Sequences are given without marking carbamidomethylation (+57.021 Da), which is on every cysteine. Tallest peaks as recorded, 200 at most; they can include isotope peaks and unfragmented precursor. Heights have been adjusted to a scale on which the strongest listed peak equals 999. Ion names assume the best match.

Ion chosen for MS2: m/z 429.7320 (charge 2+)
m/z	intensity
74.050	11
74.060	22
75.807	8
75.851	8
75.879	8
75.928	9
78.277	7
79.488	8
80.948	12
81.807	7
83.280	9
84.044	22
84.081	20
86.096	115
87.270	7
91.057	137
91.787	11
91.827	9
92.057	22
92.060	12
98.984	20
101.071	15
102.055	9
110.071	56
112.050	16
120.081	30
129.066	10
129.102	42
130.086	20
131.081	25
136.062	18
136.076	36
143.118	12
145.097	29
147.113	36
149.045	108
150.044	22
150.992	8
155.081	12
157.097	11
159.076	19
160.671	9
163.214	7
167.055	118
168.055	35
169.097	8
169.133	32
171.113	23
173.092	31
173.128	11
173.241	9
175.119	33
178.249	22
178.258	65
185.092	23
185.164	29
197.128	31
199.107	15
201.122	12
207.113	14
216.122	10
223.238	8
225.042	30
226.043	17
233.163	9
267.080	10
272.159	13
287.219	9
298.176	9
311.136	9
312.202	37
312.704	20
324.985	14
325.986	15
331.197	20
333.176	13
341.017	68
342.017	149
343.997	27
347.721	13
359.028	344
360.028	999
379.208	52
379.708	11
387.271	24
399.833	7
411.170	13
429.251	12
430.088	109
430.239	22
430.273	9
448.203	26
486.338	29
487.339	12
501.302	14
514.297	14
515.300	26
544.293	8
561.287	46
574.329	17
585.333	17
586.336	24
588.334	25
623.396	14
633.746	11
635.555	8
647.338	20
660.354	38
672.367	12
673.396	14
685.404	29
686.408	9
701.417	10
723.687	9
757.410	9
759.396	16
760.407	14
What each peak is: 147.11 y1, 333.18 y3, 448.20 y4, 561.29 y5, 660.35 y6, 757.41 y7, 379.21 y7^2+, 199.11 b2, 298.18 b3, 129.10 y1-H2O, 130.09 y1-NH3, 74.06 a1, 171.11 a2, 84.08 imm K-NH3, 86.10 imm L/I, 379.71 y7^2+ isotope
Best candidate: TPVIDADK [fairly high, 90%]
Elemental formula: C37H63N9O14 | Precursor mass error: -0.0 ppm | Backbone bonds with an ion: 6 of 7 | Protein match: Cytoplasmic dynein 1 heavy chain 1 (DYNC1H1, Q14204) | Location: 122-129 | Measured neutral mass: 857.449 Da | Order taken from the database: A6-D7

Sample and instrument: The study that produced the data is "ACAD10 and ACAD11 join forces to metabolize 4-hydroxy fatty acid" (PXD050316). The specimen is from Homo sapiens. The study examines how ACAD10 and ACAD11 metabolize 4-hydroxy fatty acids and how ACAD10 is internally cleaved during maturation. This dataset contains proteomic analysis of HA-tagged ACAD10 pulled down from HepG2 cells, used to map the internal cleavage site of ACAD10 by searching with trypsin or GluC (semi-specific) digestion settings. Recorded for this sample: material: cell lysate affinity pull-down; extract: anti-HA pull-down. Proteins were subjected to digestion with trypsin. Setup: Orbitrap Fusion Lumos, HCD.